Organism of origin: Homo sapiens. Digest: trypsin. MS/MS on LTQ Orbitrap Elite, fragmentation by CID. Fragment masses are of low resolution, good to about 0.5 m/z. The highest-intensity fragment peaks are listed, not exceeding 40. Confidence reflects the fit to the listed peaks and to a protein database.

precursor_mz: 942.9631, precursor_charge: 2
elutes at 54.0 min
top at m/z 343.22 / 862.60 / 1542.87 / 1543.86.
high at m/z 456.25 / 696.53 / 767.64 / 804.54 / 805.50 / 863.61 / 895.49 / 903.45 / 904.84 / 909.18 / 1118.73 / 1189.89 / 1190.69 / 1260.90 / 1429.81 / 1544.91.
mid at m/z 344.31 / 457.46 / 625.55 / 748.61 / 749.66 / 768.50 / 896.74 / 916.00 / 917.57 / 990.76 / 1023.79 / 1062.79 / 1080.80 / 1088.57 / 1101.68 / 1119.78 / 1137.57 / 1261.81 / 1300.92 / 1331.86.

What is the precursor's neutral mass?
From (m/z − 1.00728) × 2 we get 1883.912 Da.

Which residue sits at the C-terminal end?
Arginine [R].

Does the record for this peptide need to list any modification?
Negative.

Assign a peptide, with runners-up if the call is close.
1. GPEAAGAAAAQQGGYEIPAR | confident

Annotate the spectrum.
y3 343.22, b17 1542.87, b17 isotope 1543.86, y8 862.60, y4 456.25, b11 895.49, y10 1118.73, y11 1189.89, y11 isotope 1190.69, b16 1429.81, b9 696.53, y8 isotope 863.61, b10 767.64, y12 1260.90, b13 1080.80, y6 748.61, y13 1331.86, b12 1023.79, b13-H2O 1062.79, b14 1137.57, y12 isotope 1261.81, b15 1300.92, b8 625.55, y9 990.76, y10-NH3 1101.68

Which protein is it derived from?
Kinesin light chain 3 (KLC3, Q6P597), residues 187 to 206.

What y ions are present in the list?
y3, y4, y6, y8, y9, y10, y11, y12 and y13.